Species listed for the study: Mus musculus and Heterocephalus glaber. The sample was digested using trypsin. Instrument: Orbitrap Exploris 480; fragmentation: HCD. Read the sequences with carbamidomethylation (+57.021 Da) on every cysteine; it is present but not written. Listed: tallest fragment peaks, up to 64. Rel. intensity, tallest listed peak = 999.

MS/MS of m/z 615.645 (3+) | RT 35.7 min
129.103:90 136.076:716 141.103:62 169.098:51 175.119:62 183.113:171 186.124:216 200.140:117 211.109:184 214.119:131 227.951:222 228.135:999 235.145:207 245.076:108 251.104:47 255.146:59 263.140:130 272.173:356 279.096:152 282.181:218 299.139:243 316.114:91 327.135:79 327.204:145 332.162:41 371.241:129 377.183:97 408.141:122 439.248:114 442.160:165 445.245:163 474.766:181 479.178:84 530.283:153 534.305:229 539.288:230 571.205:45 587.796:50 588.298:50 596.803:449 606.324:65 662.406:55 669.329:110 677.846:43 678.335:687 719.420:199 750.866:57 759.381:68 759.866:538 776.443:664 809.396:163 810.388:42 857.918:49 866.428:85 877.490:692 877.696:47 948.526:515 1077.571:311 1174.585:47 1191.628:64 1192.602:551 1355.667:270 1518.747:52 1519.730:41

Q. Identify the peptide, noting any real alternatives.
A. INVYYN(deam)EATGGKYVPR (0.99)

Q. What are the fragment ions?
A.
136.076: imm Y
175.119: y1+
186.124: y3++
200.140: a2+
211.109: b2-NH3+
214.119: NV internal
228.135: b2+
235.145: VY-CO internal
245.076: N(deam)E internal
251.104: YN(deam)-CO internal
255.146: y2-NH3+
263.140: VY internal
272.173: y2+
279.096: YN(deam) internal
299.139: YY-CO internal
316.114: N(deam)EA internal
327.135: YY internal
327.204: b3+
371.241: y3+
377.183: NVY internal
408.141: YN(deam)E internal
439.248: y8++
442.160: YYN(deam) internal
474.766: y9++
479.178: YN(deam)EA internal
530.283: y10-H2O++
534.305: y4+
539.288: y10++
571.205: YYN(deam)E internal
587.796: y11-H2O++
588.298: y11-H2O++ iso1
596.803: y11++
662.406: y5+
669.329: y12-H2O++
678.335: y12++
719.420: y6+
750.866: y13-H2O++
759.866: y13++
776.443: y7+
809.396: y14++
857.918: y15-NH3++
866.428: y15++
877.490: y8+
948.526: y9+
1077.571: y10+
1174.585: y11-H2O+
1192.602: y11+
1355.667: y12+